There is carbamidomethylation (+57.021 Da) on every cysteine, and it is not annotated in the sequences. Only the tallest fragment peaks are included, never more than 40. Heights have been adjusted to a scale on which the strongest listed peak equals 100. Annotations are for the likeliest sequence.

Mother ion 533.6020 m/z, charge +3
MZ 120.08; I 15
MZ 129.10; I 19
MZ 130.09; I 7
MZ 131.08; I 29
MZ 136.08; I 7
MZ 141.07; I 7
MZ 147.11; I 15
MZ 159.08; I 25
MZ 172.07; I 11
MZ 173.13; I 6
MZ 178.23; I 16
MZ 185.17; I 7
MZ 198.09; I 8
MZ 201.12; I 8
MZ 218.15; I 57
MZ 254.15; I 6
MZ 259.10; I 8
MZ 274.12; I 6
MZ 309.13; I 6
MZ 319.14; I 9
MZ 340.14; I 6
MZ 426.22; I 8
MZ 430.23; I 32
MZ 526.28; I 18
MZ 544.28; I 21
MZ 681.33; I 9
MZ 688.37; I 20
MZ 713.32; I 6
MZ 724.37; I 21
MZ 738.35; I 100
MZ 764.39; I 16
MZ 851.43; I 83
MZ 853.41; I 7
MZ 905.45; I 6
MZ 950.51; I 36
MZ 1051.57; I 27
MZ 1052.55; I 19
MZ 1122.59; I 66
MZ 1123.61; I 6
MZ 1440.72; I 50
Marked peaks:
738.35 → y7
851.43 → y8
1122.59 → y11
218.15 → y2
1440.72 → y14
950.51 → y9
430.23 → y4
131.08 → a2
159.08 → b2
544.28 → y5
129.10 → y1-H2O
526.28 → y10++
764.39 → y15++
147.11 → y1
120.08 → immonium F
172.07 → int(GN)
681.33 → y6
319.14 → int(GNF)
426.22 → y8++
259.10 → int(SGN)
201.12 → y2-NH3
198.09 → b3-H2O
130.09 → y1-NH3
141.07 → b2-H2O
309.13 → int(GHN)
Top candidate: ASGNFATVIGHNPDAK [very high, 99%]
Modifications: none
Formula: C69H107N21O23
Observed mass: 1597.784 Da

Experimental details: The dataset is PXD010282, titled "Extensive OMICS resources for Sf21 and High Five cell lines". The study's record names Spodoptera frugiperda and Trichoplusia ni. Sample details: strain: High Five; material: cells; extract: tryptic peptides, high pH reversed-phase prefractionated; method: MaxQuant Andromeda peak list, HCD FTMS. Digestion: trypsin. Peaks come from MaxQuant's processed lists, in which most multiply charged fragments are given as 1+.